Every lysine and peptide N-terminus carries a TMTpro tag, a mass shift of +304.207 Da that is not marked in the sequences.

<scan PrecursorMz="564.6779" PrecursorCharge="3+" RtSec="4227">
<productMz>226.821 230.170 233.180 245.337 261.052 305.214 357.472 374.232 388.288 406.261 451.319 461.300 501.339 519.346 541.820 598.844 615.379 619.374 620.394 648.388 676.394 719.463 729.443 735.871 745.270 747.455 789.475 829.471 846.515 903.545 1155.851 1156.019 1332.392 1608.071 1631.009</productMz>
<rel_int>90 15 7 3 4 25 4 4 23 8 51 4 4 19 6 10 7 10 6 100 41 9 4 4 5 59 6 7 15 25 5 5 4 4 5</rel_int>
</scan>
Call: TIEVVGIGD[-18.0106]AK
Confidence: high, 85%
Could also be: something unlisted (very low, 15%)
PTMs: dehydration on D9; Formula: C64[13C]14H132N14[15N]4O22; Theoretical neutral mass: 1691.0115 Da; Precursor mass error: +0.2 ppm; Backbone bonds with an ion: 8 of 10; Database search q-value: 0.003; Protein's organism: Bdellovibrio bacteriovorus; Precursor neutral mass: 1691.012 Da; Order not fixed by the main ion series: V5-G6, D9-A10
What each peak is:
451.32,y_1 +K
619.37,y_3 +D[-18.0106]A
676.39,y_4 +G
789.48,y_5 +I
406.26,b_1 +T
519.35,b_2 +I
648.39,b_3 +E
747.46,b_4 +V
903.55,b_6 +VG
829.47,y_6-NH3
501.34,b_2-H2O
729.44,b_4-H2O
620.39,a_3
719.46,a_4
846.52,parent++
305.21,tag ion

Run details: Digestion enzyme: trypsin. Measured on Orbitrap Fusion Lumos.